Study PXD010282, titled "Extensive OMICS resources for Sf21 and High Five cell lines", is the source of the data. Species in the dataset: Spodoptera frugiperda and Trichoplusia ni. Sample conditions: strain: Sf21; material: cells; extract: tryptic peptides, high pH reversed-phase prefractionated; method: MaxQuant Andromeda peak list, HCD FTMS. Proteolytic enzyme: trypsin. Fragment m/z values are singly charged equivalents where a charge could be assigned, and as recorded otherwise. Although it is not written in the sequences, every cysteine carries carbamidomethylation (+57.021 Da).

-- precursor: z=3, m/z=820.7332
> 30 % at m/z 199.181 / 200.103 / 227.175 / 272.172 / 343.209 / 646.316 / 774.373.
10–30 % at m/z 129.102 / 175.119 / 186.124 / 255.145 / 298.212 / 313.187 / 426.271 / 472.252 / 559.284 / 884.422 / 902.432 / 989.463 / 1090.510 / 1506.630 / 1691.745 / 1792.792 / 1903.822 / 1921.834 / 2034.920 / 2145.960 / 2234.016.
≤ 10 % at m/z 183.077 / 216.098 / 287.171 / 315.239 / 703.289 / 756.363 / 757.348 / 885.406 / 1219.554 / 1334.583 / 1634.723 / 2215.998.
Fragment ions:
  199.181 a2
  227.175 b2
  646.316 y6
  774.373 y7
  272.172 y2
  343.209 y3
  200.103 int(AQ)
  313.187 int(LAQ)
  989.463 y9
  559.284 y5
  2234.016 y21
  1506.630 y14
  1792.792 y17
  902.432 y8
  1691.745 y16
  426.271 b4
  298.212 b3
  255.145 y2-NH3
  2034.920 y19
  1090.510 y10
  1903.822 y18-H2O
  186.124 int(GK)
  2145.960 y20-NH3
  175.119 y1
  1921.834 y18
  472.252 y4
  884.422 y8-H2O
  757.348 y7-NH3
  756.363 y7-H2O
  1219.554 y11
  216.098 int(SQ)
  2215.998 y21-H2O
  885.406 y8-NH3
  1634.723 y15
  1334.583 y12
  287.171 int(TGK)
Likeliest peptide: ILAQLETGKGDDETSQQSSEAPR, probability 99%
Modified residues: none
Chemical formula: C100H166N30O42
Theoretical neutral mass: 2459.1776 Da
Precursor error: +0.1 ppm
Backbone bonds with an ion: 20 of 22
Organism: Spodoptera frugiperda
Observed mass: 2459.178 Da